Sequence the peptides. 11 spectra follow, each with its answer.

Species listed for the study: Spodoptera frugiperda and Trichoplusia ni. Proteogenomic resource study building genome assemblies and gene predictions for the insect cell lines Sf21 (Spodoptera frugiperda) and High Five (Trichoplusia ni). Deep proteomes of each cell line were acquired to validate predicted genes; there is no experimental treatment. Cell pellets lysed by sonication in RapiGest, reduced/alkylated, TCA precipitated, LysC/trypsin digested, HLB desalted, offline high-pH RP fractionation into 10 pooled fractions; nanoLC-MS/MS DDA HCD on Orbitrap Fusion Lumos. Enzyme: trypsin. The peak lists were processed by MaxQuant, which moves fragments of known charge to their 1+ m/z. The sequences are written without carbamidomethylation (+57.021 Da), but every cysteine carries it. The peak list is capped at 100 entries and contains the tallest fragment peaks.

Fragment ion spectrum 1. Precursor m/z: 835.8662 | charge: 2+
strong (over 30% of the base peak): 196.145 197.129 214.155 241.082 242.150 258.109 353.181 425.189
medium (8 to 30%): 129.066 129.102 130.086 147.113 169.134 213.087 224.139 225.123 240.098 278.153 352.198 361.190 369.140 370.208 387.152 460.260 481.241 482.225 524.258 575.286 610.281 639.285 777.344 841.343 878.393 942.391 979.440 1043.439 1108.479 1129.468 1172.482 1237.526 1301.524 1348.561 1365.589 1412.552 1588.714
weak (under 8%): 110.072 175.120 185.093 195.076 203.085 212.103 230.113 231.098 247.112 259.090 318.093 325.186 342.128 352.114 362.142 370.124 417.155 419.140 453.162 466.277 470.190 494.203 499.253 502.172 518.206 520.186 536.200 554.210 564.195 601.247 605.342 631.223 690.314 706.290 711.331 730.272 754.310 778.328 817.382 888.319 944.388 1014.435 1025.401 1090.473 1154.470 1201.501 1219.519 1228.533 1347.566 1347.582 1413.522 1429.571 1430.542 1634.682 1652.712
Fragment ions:
147.113	y(1)
278.153	y(2)
639.285	y(5)
754.310	y(6)
841.343	y(7)
942.391	y(8)
1043.439	y(9)
1172.482	y(10)
1301.524	y(11)
1429.571	y(12)
242.150	b(2)
370.208	b(3)
499.253	b(4)
129.102	y(1)-H2O
130.086	y(1)-NH3
1154.470	y(10)-H2O
1412.552	y(12)-NH3
706.290	y(12)-H2O^2
224.139	b(2)-H2O
225.123	b(2)-NH3
352.198	b(3)-H2O
353.181	b(3)-NH3
481.241	b(4)-H2O
482.225	b(4)-NH3
610.281	b(5)-H2O
711.331	b(6)-H2O
1014.435	b(9)-H2O
214.155	a(2)
369.140	internal QEE-H2O
387.152	internal QEE
Peptide candidates: {"QIQEETTSDETMMK": "99%"}
Formula: C66H111N17O29S2; Taxon: Trichoplusia ni

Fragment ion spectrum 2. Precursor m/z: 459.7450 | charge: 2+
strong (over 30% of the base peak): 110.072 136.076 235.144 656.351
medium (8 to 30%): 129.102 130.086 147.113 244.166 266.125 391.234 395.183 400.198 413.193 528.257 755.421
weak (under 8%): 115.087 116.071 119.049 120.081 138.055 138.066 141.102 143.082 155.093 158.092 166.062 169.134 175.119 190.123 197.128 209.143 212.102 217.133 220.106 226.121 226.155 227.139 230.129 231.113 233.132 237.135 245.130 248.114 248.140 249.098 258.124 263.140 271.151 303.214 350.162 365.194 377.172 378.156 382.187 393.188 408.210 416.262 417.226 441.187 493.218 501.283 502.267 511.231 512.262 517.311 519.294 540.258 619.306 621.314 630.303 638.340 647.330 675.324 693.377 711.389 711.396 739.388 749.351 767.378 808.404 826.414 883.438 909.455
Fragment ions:
147.113	y(1)
244.166	y(2)
391.234	y(3)
519.294	y(4)
656.351	y(5)
755.421	y(6)
263.140	b(2)
400.198	b(3)
528.257	b(4)
675.324	b(5)
129.102	y(1)-H2O
130.086	y(1)-NH3
226.155	y(2)-H2O
227.139	y(2)-NH3
501.283	y(4)-H2O
502.267	y(4)-NH3
245.130	b(2)-H2O
382.187	b(3)-H2O
511.231	b(4)-NH3
235.144	a(2)
647.330	a(5)
237.135	internal VH
266.125	internal HQ
365.194	internal VHQ
413.193	internal HQF
512.262	internal VHQF
110.072	imm(H)
120.081	imm(F)
136.076	imm(Y)
Peptide candidates: {"YVHQFPK": "99%"}
Formula: C45H63N11O10

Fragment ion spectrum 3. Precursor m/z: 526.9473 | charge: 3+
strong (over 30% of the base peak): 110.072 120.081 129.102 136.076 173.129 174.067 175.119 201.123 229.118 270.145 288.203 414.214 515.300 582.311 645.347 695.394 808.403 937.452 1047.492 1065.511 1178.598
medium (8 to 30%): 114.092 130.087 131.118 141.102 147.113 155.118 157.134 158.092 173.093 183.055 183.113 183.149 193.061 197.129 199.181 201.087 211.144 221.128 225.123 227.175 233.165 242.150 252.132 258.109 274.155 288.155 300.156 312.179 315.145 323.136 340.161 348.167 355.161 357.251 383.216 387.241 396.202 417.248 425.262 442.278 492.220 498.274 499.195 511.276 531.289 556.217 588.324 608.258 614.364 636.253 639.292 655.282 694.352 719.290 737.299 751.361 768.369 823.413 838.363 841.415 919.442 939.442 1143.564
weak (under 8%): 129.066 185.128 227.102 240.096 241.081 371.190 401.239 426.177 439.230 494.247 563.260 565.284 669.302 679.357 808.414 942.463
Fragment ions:
175.119	y(1)
288.203	y(2)
425.262	y(3)
588.324	y(4)
645.347	y(5)
808.414	y(6)
937.452	y(7)
1065.511	y(8)
1178.598	y(9)
201.123	b(2)
288.155	b(3)
401.239	b(4)
158.092	y(1)-NH3
919.442	y(7)-H2O
1047.492	y(8)-H2O
183.113	b(2)-H2O
270.145	b(3)-H2O
694.352	b(12)-NH3^2
173.129	a(2)
199.181	internal LL-CO
227.175	internal LL
240.096	internal QE-H2O
242.150	internal LQ
258.109	internal QE
371.190	internal LQE
414.214	internal YHL
110.072	imm(H)
136.076	imm(Y)
Peptide candidates: {"ISSLLQEYGYHLR": "99%"}
Formula: C72H111N19O21

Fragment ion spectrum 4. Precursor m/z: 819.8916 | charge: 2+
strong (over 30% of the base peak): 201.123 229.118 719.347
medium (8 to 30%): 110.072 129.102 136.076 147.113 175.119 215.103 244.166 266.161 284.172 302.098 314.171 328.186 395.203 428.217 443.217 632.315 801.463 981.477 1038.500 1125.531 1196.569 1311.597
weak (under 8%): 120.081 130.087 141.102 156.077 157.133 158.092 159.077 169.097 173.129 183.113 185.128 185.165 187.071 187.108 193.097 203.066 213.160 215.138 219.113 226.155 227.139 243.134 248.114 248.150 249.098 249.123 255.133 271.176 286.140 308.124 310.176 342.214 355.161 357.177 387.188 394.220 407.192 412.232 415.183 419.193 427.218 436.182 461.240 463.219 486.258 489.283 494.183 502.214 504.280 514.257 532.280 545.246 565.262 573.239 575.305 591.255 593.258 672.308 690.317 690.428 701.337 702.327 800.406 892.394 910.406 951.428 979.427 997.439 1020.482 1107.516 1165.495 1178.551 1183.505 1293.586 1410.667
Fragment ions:
147.113	y(1)
284.172	y(2)
412.232	y(3)
632.315	y(5)
719.347	y(6)
981.477	y(8)
1038.500	y(9)
1125.531	y(10)
1196.569	y(11)
1311.597	y(12)
1410.667	y(13)
229.118	b(2)
328.186	b(3)
443.217	b(4)
129.102	y(1)-H2O
130.087	y(1)-NH3
266.161	y(2)-H2O
394.220	y(3)-H2O
395.203	y(3)-NH3
701.337	y(6)-H2O
702.327	y(6)-NH3
800.406	y(7)-H2O
1020.482	y(9)-H2O
1107.516	y(10)-H2O
1178.551	y(11)-H2O
1293.586	y(12)-H2O
310.176	b(3)-H2O
201.123	a(2)
159.077	internal AS
169.097	internal VS-H2O
185.165	internal LV-CO
187.071	internal DA
187.108	internal VS
213.160	internal LV
215.103	internal VD
286.140	internal VDA
308.124	internal SGY
407.192	internal SGYV
436.182	internal SGYQ
110.072	imm(H)
136.076	imm(Y)
Peptide candidates: {"DLVDASGYVSGYQHK": "99%"}
Formula: C72H107N19O25

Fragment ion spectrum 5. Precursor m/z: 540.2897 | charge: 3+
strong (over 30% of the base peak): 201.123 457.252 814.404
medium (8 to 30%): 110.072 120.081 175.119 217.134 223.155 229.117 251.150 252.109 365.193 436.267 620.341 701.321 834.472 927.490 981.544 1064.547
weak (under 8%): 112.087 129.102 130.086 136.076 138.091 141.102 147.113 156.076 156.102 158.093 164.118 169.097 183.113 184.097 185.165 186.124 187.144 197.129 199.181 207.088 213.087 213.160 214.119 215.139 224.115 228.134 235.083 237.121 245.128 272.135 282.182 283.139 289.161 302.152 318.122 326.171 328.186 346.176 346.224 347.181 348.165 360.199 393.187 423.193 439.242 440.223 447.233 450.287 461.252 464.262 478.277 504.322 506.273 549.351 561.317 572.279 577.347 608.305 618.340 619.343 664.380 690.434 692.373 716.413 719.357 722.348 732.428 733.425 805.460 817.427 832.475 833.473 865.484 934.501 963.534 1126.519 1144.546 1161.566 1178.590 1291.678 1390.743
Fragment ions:
175.119	y(1)
289.161	y(2)
360.199	y(3)
457.252	y(4)
572.279	y(5)
701.321	y(6)
814.404	y(7)
927.490	y(8)
1064.547	y(9)
1178.590	y(10)
1291.678	y(11)
1390.743	y(12)
229.117	b(2)
328.186	b(3)
692.373	b(6)
805.460	b(7)
158.093	y(1)-NH3
272.135	y(2)-NH3
439.242	y(4)-H2O
440.223	y(4)-NH3
1161.566	y(10)-NH3
201.123	a(2)
664.380	a(6)
141.102	internal PA-CO
169.097	internal PA
185.165	internal LV-CO
213.087	internal DP
213.160	internal LV
223.155	internal HI-CO
224.115	internal NH-CO
228.134	internal LN
251.150	internal HI
252.109	internal NH
283.139	internal PAN
365.193	internal LNH
464.262	internal VLNH
478.277	internal LNHI
110.072	imm(H)
112.087	imm(R-NH3)
Peptide candidates: {"DLVLNHILEDPANR": "99%"}
Formula: C70H115N21O23

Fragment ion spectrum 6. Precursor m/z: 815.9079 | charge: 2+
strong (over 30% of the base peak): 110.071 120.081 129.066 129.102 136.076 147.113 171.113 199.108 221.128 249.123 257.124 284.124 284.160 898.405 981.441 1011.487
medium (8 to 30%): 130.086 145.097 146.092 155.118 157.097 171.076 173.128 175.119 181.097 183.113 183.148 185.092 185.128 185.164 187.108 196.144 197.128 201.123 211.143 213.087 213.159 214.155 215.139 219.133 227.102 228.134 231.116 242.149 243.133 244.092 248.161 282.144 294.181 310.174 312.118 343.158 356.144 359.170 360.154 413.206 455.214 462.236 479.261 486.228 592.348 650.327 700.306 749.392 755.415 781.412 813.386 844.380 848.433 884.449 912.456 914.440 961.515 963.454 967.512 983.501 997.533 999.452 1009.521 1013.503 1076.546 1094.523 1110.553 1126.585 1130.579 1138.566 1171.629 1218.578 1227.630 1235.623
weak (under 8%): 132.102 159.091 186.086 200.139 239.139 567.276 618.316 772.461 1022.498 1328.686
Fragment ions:
147.113	y(1)
294.181	y(2)
479.261	y(4)
592.348	y(5)
755.415	y(6)
884.449	y(7)
997.533	y(8)
1126.585	y(9)
1227.630	y(10)
129.066	b(2)
257.124	b(3)
129.102	y(1)-H2O
130.086	y(1)-NH3
462.236	y(4)-NH3
120.081	imm(F)
136.076	imm(Y)
Peptide candidates: {"GAQFTELEYLNAFK": "99%"}
Formula: C76H111N17O23

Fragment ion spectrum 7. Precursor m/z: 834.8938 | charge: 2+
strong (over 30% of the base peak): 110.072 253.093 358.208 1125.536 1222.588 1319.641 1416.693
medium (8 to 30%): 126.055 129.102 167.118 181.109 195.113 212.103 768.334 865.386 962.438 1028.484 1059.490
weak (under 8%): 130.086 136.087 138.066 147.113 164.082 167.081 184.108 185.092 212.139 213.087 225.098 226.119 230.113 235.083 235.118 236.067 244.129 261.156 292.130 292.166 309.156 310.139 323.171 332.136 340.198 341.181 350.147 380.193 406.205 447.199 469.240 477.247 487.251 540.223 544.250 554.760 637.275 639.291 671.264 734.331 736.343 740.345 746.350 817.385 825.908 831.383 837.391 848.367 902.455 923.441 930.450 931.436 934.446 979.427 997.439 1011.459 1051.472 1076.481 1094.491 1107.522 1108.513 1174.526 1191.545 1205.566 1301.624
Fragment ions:
147.113	y(1)
261.156	y(2)
358.208	y(3)
487.251	y(4)
746.350	y(6)
817.385	y(7)
931.436	y(8)
1028.484	y(9)
1125.536	y(10)
1222.588	y(11)
1319.641	y(12)
1416.693	y(13)
253.093	b(2)
350.147	b(3)
447.199	b(4)
544.250	b(5)
923.441	b(9)
129.102	y(1)-H2O
130.086	y(1)-NH3
244.129	y(2)-NH3
340.198	y(3)-H2O
341.181	y(3)-NH3
469.240	y(4)-H2O
1011.459	y(9)-NH3
1107.522	y(10)-H2O
1108.513	y(10)-NH3
554.760	y(10)-NH3^2
1205.566	y(11)-NH3
1301.624	y(12)-H2O
235.083	b(2)-H2O
332.136	b(3)-H2O
225.098	a(2)
167.118	internal PP-CO
184.108	internal PN-CO
185.092	internal DP-CO
195.113	internal PP
212.103	internal PN
213.087	internal DP
292.166	internal PPP
309.156	internal PPN
310.139	internal DPP
380.193	internal PPNA
406.205	internal PPPN
477.247	internal PPPNA
540.223	internal PPNAC
637.275	internal PPPNAC
639.291	internal PPNACV
110.072	imm(H)
Peptide candidates: {"HDPPPPPNACVEPNK": "99%"}
Formula: C72H109N21O23S

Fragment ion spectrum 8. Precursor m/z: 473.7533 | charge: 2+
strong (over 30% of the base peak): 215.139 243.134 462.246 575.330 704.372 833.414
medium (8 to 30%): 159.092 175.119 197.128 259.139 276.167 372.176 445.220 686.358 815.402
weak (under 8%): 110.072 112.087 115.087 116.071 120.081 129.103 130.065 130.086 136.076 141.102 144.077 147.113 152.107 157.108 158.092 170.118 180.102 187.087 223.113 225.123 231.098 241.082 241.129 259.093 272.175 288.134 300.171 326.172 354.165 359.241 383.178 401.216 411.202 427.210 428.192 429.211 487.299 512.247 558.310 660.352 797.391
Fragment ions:
175.119	y(1)
276.167	y(2)
462.246	y(3)
575.330	y(4)
704.372	y(5)
833.414	y(6)
243.134	b(2)
372.176	b(3)
157.108	y(1)-H2O
158.092	y(1)-NH3
259.139	y(2)-NH3
445.220	y(3)-NH3
686.358	y(5)-H2O
815.402	y(6)-H2O
225.123	b(2)-H2O
354.165	b(3)-H2O
215.139	a(2)
231.098	internal EE-CO
241.082	internal EE-H2O
259.093	internal EE
272.175	internal LW-CO
288.134	internal WT
300.171	internal LW
401.216	internal LWT
411.202	internal ELW-H2O
429.211	internal ELW
112.087	imm(R-NH3)
159.092	imm(W)
Peptide candidates: {"LEELWTR": "99%"}
Formula: C43H67N11O13

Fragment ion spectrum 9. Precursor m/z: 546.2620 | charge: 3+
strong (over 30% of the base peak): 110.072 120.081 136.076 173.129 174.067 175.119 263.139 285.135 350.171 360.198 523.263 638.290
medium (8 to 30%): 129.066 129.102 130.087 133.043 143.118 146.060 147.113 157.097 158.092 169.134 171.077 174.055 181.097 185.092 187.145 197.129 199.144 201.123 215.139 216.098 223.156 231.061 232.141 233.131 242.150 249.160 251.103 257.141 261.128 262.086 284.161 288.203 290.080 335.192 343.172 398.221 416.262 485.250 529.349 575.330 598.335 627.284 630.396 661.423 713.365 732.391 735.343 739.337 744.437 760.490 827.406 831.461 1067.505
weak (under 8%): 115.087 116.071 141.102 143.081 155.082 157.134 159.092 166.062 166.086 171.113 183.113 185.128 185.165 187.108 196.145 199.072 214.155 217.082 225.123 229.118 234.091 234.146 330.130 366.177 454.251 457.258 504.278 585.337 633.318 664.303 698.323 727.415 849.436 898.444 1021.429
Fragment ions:
175.119	y(1)
232.141	y(2)
360.198	y(3)
523.263	y(4)
638.290	y(5)
739.337	y(6)
201.123	b(2)
485.250	b(4)
598.335	b(5)
713.365	b(6)
827.406	b(7)
898.444	b(8)
158.092	y(1)-NH3
343.172	y(3)-NH3
1021.429	y(9)-H2O
183.113	b(2)-H2O
173.129	a(2)
457.258	a(4)
366.177	internal HID
398.221	internal IFH
110.072	imm(H)
120.081	imm(F)
136.076	imm(Y)
Peptide candidates: {"SIFHIDNATDYQGR": "99%"}
Formula: C71H105N21O24

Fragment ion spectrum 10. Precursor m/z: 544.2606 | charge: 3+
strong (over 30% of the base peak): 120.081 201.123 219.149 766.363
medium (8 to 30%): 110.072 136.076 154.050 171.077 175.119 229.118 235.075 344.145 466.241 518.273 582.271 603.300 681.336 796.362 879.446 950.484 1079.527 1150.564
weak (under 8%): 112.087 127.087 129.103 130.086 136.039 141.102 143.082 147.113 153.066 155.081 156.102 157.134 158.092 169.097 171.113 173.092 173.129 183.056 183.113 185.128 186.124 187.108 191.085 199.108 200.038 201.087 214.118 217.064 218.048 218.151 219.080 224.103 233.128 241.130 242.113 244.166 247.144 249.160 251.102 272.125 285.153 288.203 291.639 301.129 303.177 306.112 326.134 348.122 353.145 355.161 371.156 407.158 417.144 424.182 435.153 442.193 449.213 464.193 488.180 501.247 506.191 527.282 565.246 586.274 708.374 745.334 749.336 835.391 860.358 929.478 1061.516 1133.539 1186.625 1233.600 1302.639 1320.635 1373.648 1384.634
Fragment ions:
175.119	y(1)
303.177	y(2)
466.241	y(3)
603.300	y(4)
766.363	y(5)
879.446	y(6)
950.484	y(7)
1079.527	y(8)
1150.564	y(9)
1384.634	y(11)
247.144	b(2)
158.092	y(1)-NH3
449.213	y(3)-NH3
586.274	y(4)-NH3
749.336	y(5)-NH3
1061.516	y(8)-H2O
1133.539	y(9)-NH3
1233.600	y(10)-CH4SO
1320.635	y(11)-CH4SO
219.149	a(2)
157.134	internal AI-CO
169.097	internal VS-H2O
173.092	internal AE-CO
185.128	internal AI
187.108	internal VS
191.085	internal M(ox)A-CO
201.087	internal AE
217.064	internal SM(ox)-H2O
219.080	internal M(ox)A
235.075	internal SM(ox)
272.125	internal AEA
301.129	internal YH
306.112	internal SM(ox)A
348.122	internal M(ox)AE
435.153	internal SM(ox)AE
464.193	internal YHY
110.072	imm(H)
112.087	imm(R-NH3)
120.081	imm(F)
136.076	imm(Y)
Peptide candidates: {"FVSM(ox)AEAIYHYQR": "99%"}
Formula: C74H107N19O21S

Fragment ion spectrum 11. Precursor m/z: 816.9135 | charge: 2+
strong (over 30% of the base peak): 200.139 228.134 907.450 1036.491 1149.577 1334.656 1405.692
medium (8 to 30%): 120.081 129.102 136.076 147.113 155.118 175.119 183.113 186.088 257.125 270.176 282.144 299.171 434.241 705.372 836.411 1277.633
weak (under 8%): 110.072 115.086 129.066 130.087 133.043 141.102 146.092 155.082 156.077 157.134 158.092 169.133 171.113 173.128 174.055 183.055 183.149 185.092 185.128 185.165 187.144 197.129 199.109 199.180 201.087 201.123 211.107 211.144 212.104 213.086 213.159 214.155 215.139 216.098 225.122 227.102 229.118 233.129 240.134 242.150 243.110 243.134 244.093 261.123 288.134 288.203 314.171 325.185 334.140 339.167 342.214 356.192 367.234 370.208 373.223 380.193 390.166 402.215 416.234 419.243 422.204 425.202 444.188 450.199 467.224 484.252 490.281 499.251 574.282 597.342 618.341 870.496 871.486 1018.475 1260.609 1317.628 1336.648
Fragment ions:
175.119	y(1)
288.203	y(2)
419.243	y(3)
490.281	y(4)
618.341	y(5)
705.372	y(6)
836.411	y(7)
907.450	y(8)
1036.491	y(9)
1149.577	y(10)
1277.633	y(11)
1334.656	y(12)
1405.692	y(13)
228.134	b(2)
299.171	b(3)
356.192	b(4)
484.252	b(5)
158.092	y(1)-NH3
402.215	y(3)-NH3
1018.475	y(9)-H2O
1260.609	y(11)-NH3
1317.628	y(12)-NH3
211.107	b(2)-NH3
282.144	b(3)-NH3
339.167	b(4)-NH3
467.224	b(5)-NH3
200.139	a(2)
129.066	internal AG
157.134	internal IA-CO
185.128	internal IA
186.088	internal GQ
201.087	internal EA
214.155	internal QI-CO
215.139	internal IE-CO
216.098	internal SQ
225.122	internal IE-H2O
242.150	internal QI
243.134	internal IE
257.125	internal AGQ
314.171	internal IEA
370.208	internal IAGQ
Peptide candidates: {"NIAGQIEAMSQAMIR": "99%"}
Formula: C67H117N21O22S2